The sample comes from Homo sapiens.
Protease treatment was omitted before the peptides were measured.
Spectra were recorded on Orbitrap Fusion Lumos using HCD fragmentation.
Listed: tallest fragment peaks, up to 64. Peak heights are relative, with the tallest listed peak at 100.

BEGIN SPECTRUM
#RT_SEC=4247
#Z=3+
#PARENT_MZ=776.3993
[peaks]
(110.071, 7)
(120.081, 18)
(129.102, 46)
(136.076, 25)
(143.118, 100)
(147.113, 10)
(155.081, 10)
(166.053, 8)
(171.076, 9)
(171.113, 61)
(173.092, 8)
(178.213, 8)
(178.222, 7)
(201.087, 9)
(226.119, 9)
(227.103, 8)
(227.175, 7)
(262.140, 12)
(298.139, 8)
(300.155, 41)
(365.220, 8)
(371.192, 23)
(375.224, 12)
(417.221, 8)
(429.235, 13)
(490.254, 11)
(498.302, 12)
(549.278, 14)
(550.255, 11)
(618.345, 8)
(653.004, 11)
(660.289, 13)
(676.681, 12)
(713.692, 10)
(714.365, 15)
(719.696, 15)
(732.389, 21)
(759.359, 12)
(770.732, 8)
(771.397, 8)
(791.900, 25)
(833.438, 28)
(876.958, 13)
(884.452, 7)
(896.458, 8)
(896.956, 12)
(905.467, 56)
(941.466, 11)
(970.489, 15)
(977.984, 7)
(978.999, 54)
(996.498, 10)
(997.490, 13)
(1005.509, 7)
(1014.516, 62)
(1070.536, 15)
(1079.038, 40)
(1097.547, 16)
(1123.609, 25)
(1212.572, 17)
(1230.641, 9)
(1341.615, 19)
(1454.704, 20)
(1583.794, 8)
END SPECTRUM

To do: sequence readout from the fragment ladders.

The precursor has m/z 776.3993 and charge 3+, which gives a neutral mass of 2326.176 Da.

y series | from C-terminus | start H2O + H+ (19.018):
y1 147.113: +128.095 = K
y2 262.140: +115.027 = D
y3 375.224: +113.084 = L/I
y4 490.254: +115.030 = D
y5 618.345: +128.091 = K
y6 732.389: +114.044 = N
y7 833.438: +101.049 = T
y8 996.498: +163.060 = Y
y9 1097.547: +101.049 = T
y10 1212.572: +115.025 = D
y11 1341.615: +129.043 = E
y12 1454.704: +113.089 = L/I
Interval from the last y ion to the full peptide (MH+): 872.48 = a gap, left open

b ladder, read from the N-terminal end, beginning with a proton (1.007):
b2 171.113: +170.106 = a gap that could be A + V, or G + L/I
b3 300.155: +129.042 = E
b4 371.192: +71.037 = A
b 1230.641: +859.449 = a gap, left open

Given the precursor mass, the b ion at 371.192 and the y ion at 1454.704 break bonds that are 502.29 apart: a gap, left open

So far the sequence reads [170.106 Da]EA[502.29 Da]LEDTYTNKDLDK, with masses in place of the unread parts. L stands for leucine or isoleucine, which have the same mass.

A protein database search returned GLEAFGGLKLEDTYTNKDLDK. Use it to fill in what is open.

GL accounts for the 170.106 gap (calc. 170.106).
FGGLK accounts for the 502.29 gap (calc. 502.290).
The peptide's calculated mass is 2326.169 Da.

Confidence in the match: confident, 99%
Annotated peaks:
mz,ion
147.113,y1
262.140,y2
375.224,y3
490.254,y4
618.345,y5
732.389,y6
833.438,y7
417.221,y7++
996.498,y8
1097.547,y9
549.278,y9++
1212.572,y10
1341.615,y11
1454.704,y12
791.900,y13++
876.958,y15++
905.467,y16++
978.999,y17++
1014.516,y18++
676.681,y18+++
1079.038,y19++
719.696,y19+++
171.113,b2
300.155,b3
371.192,b4
1230.641,b12
129.102,y1-H2O
896.458,y16-H2O++
896.956,y16-NH3++
970.489,y17-NH3++
1005.509,y18-H2O++
1070.536,y19-NH3++
143.118,a2
173.092,int(EA-CO)
201.087,int(EA)
120.081,Imm-F
136.076,Imm-Y